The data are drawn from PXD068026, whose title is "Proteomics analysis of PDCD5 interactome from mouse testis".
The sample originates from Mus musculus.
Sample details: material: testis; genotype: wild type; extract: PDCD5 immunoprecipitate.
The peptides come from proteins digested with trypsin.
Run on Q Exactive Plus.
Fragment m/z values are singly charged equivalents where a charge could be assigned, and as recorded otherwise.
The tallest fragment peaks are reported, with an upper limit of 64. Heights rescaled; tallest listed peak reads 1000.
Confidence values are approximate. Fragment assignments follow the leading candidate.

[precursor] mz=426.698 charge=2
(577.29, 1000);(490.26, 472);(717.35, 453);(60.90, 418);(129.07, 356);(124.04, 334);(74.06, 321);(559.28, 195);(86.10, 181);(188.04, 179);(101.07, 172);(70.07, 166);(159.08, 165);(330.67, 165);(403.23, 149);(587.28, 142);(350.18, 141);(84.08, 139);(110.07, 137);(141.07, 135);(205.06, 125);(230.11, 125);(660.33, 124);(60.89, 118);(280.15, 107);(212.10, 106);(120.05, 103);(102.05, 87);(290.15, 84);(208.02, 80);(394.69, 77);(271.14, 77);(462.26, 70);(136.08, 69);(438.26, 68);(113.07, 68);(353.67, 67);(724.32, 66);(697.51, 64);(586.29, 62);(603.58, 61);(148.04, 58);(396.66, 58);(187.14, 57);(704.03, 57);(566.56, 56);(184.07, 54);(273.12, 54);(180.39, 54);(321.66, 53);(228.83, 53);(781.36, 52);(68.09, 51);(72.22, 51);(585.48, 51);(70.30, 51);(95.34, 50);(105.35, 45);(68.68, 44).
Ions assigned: 577.29 [y5]; 490.26 [y4]; 717.35 [y7-64]; 129.07 [b2]; 559.28 [y5-18]; 86.10 [imm(L/I)]; 101.07 [a2]; 403.23 [y3]; 660.33 [y6-64]; 280.15 [y5-18^2]; 212.10 [b3-64]; 290.15 [y2]; 353.67 [y6-18^2]; 273.12 [y2-17]; 781.36 [y7]
Proposed peptide: AGM(+15.99)SSLRD
Probability correct: 99%
Modified residues: oxidation on M3
Formula: C32H57N11O14S
Calculated monoisotopic mass: 851.3807 Da
Protein: T-complex protein 1 subunit zeta-2 (Cct6b, Q61390)
Taxon: Mus musculus
Neutral mass: 851.381 Da
Residues whose order the peaks leave open: R7-D8